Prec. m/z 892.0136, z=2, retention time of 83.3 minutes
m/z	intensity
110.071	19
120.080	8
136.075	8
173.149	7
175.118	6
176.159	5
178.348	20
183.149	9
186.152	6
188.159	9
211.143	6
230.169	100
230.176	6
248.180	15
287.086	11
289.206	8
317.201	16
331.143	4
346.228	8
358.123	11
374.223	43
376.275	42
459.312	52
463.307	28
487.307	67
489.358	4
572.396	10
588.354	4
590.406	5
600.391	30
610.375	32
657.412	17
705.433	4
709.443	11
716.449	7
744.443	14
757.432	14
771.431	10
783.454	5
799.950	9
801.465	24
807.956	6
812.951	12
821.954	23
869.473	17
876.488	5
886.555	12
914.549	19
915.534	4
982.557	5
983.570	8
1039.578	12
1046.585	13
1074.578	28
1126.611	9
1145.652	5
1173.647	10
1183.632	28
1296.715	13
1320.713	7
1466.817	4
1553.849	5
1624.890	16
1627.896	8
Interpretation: (tmt)-SGIIGSGLC(cam)VFSK(tmt) (99%)
Modifications: a TMT 6/10/11-plex tag on the N-terminus, carbamidomethylation on C9 and a TMT 6/10/11-plex tag on K13; Chemical formula: C74[13C]8H137N17[15N]2O22S; Calculated monoisotopic mass: 1782.0115 Da; Precursor mass error: +0.6 ppm; Bond coverage: 12 of 12; Source protein: Sphingomyelin phosphodiesterase 2 (SMPD2, O60906); Protein positions: 75-87; Neutral mass: 1782.013 Da; Order not fixed by the main ion series: none
Peaks accounted for: cleaved tag 230.169 | b3 487.307 | a3 459.312 | b2 374.223 | y1 376.275 | y3 610.375 | b4 600.391 | y9 1183.632 | b9 1074.578 | y2 463.307 | b7 801.465 | b8 914.549 | y5 869.473 | b5 657.412 | b1 317.201 | b6 744.443 | y10 1296.715 | a9 1046.585 | a8 886.555 | y7 1039.578 | y4 709.443 | b10 1173.647 | a4 572.396 | y8 1126.611 | a1 289.206 | imm F 120.080 | a2 346.228 | a6 716.449 | b11 1320.713 | a10 1145.652 | y6 982.557 | b7-H2O 783.454 | y12 1466.817 | int GLC(cam) 331.143

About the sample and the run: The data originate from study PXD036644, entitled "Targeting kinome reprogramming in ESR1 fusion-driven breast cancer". The study's record names Homo sapiens and Mus musculus. Conditions of this sample: material: patient-derived xenograft tumor; clinical group: ER-positive breast cancer; fraction: 05. The protease here was trypsin. Spectra were acquired by HCD fragmentation; the instrument was LTQ Orbitrap.